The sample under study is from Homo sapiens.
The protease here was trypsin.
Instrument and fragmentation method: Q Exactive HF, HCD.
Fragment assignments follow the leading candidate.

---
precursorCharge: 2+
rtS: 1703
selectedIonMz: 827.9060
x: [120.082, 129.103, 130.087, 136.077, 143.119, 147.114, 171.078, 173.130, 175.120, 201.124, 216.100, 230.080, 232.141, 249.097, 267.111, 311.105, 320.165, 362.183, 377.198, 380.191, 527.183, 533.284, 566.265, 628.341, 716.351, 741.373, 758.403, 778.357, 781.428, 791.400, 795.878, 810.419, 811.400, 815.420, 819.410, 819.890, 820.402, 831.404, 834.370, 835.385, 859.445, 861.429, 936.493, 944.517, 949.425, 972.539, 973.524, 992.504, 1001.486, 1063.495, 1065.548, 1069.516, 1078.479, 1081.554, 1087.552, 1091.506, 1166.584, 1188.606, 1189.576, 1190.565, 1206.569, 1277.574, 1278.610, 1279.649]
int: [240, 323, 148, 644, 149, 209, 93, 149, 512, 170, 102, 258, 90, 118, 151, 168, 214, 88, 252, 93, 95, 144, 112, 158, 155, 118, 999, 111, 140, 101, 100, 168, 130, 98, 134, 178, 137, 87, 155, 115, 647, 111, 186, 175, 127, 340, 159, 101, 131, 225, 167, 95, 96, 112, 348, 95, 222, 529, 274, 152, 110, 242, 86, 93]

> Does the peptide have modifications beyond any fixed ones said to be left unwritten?
Yes. Modification entry: oxidation on M4.

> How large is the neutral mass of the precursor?
1653.797 Da, i.e. (m/z − 1.00728) × 2.

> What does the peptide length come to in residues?
Peptide length = 15 residues.

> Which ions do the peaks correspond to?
[(175.120, "y1 +R"), (377.198, "y3 +AM"), (533.284, "y5 +GV"), (758.403, "y7 +PQ"), (859.445, "y8 +T"), (972.539, "y9 +I"), (1087.552, "y10 +D"), (1188.606, "y11 +T"), (320.165, "b3 +GVY"), (1278.610, "b12"), (741.373, "y7-NH3"), (778.357, "b7-H2O"), (129.103, "a2"), (311.105, "int YM[+15.9949]"), (527.183, "int YM[+15.9949]TD"), (136.077, "immonium Y")]

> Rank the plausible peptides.
GVYM[+15.9949]TDITPQGVAMR
Certainty: confident

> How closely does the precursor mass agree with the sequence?
The m/z should be 827.9000 in theory, so the error is +7.2 ppm.